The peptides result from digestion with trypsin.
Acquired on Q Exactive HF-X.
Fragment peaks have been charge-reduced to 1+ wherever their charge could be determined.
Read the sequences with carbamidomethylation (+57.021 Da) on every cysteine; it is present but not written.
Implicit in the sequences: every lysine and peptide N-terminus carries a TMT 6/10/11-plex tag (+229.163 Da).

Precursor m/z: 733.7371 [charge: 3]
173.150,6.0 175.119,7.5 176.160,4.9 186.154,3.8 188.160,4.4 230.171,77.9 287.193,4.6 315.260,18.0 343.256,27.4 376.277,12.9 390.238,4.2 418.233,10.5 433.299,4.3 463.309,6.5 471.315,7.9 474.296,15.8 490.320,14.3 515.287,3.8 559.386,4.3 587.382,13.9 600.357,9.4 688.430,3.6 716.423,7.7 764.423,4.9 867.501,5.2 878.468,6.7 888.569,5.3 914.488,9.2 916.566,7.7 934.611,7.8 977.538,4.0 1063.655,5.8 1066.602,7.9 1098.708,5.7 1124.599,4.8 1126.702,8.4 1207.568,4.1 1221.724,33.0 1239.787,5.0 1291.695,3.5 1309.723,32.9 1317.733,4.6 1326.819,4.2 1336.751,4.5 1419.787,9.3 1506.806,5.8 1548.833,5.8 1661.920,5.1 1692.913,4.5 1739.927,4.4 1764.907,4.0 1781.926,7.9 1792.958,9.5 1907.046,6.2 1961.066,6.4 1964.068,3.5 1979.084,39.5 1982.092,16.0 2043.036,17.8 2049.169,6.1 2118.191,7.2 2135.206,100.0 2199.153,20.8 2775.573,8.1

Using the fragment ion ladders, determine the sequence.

A precursor at m/z 733.7371 with charge 3+ means a neutral mass of 2198.189 Da.

Take water plus a proton (19.018) as the start and read the y series from the C-terminus:
y1 376.277: +357.259 = K(+229.16)
y2 463.309: +87.032 = S
y4 934.611: +471.302 = maybe K(+229.16) + N; order not shown
y5 1063.655: +129.044 = E
y7 1221.724: +158.069 = maybe A + S, or G + T; order not shown
y8 1336.751: +115.027 = D
Spacing between the final y ion and MH+: 862.45 = a gap (residues unknown)

b ions, from the N-terminus, starting at a proton (1.007):
b1 343.256: +342.249 = L/I with the terminal +229.16
b2 474.296: +131.040 = M
b3 587.382: +113.086 = L/I
b4 716.423: +129.041 = E

Between the cleavages of b 716.423 and y 1336.751, by the precursor mass: 147.03 = M(+15.99)

Partial sequence: LMLEM[Oxidation]D<gap 158.069>E<gap 471.302>SK. Any L could be I.

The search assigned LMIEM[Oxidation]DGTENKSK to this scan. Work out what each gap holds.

The gap of 158.069 is GT, calculated 158.069.
The gap of 471.302 is NK[TMT6plex], calculated 471.301.
Its calculated mass is 2198.190 Da, and the precursor gives 2198.189.

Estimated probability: 99%
Peaks accounted for: {"intact tag": 230.171, "y7": 1221.724, "b1": 343.256, "a1": 315.260, "b2": 474.296, "b3": 587.382, "y1": 376.277, "y12-CH4SO": 1792.958, "y9-CH4SO": 1419.787, "b6-CH4SO": 914.488, "y4": 934.611, "b4": 716.423, "y2": 463.309, "y5": 1063.655, "y10-CH4SO": 1548.833, "y11-CH4SO": 1661.920, "y8": 1336.751, "a3": 559.386, "a4": 688.430}